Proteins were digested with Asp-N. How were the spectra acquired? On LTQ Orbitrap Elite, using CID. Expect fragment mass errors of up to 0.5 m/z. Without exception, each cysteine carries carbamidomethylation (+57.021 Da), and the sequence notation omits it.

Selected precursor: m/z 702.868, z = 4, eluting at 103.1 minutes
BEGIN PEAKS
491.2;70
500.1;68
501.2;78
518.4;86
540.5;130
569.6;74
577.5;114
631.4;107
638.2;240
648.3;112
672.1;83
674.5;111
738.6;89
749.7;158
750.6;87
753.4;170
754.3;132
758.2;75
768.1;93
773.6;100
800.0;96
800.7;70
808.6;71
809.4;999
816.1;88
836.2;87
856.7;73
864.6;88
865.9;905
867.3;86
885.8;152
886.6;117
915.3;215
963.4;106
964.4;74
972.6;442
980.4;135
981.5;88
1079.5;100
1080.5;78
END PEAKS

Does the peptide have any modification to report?
No, nothing to report.

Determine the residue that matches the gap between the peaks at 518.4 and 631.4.
The interval measures 113.0 and matches leucine or isoleucine (L/I), residue mass 113.1.

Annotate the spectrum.
518.4 y4; 631.4 y5 +I; 569.6 y9 2+; 809.4 y13 2+; 865.9 y14 2+ +I; 577.5 y14 3+; 915.3 y15 2+ +V; 816.1 y20 3+; 753.4 b6; 980.4 b8 +IN; 1079.5 b9 +V; 540.5 b9 2+; 768.1 b13 2+; 501.2 y4-NH3; 856.7 y14-H2O 2+; 981.5 b8 isotope; 1080.5 b9 isotope

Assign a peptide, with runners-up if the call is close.
DTFKNFINVITQLHKTNYIQAYH 99%

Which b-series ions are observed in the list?
b6, b8, b9 and b13.